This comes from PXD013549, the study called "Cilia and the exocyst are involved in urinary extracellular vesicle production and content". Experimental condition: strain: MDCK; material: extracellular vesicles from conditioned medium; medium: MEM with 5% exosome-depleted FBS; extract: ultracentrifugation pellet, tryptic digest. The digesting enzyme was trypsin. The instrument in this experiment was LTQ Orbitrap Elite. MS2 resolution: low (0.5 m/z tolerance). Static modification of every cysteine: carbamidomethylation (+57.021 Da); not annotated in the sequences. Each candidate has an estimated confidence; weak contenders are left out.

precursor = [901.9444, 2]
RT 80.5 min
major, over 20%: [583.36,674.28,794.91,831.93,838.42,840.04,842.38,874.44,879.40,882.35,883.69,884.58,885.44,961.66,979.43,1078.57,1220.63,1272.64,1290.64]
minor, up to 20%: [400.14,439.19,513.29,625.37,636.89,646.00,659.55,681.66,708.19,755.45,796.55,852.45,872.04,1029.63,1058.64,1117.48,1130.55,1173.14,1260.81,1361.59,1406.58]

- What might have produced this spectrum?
  VDINAPDVHGSDWHLK
Match confidence: 99%

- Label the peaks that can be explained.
  583.36 [y4], 842.38 [y7], 979.43 [y8], 1078.57 [y9], 1290.64 [y11], 646.00 [y11 2+], 1361.59 [y12], 681.66 [y12 2+], 794.91 [y14 2+], 852.45 [y15 2+], 513.29 [b5], 961.66 [b9], 1220.63 [b12], 1406.58 [b13], 1272.64 [y11-H2O], 708.19 [b7-NH3]